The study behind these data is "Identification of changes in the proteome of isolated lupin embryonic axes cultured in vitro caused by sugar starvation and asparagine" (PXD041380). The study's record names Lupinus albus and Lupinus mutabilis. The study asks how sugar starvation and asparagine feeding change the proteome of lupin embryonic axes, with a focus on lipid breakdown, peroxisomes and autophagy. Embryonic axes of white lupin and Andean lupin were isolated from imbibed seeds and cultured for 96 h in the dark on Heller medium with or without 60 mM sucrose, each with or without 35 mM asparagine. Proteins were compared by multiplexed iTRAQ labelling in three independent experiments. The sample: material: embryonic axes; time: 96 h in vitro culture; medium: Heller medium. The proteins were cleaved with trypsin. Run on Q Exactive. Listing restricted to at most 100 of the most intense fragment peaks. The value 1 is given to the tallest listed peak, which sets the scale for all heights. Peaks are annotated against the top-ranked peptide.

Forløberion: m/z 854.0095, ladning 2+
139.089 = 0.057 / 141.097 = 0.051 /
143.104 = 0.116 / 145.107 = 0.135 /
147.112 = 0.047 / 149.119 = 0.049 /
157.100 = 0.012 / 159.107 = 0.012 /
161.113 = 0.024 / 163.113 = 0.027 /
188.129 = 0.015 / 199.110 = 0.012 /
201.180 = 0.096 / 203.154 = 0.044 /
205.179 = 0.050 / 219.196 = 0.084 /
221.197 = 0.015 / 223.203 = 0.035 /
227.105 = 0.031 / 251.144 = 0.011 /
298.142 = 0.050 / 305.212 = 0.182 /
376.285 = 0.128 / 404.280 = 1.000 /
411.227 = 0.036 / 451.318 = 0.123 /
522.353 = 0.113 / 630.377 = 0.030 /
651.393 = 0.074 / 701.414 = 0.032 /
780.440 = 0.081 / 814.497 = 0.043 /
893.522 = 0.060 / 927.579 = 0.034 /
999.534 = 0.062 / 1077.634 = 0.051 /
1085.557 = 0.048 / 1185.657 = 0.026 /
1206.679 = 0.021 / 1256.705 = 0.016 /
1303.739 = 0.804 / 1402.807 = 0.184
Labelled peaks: none
Rank 1: no confident match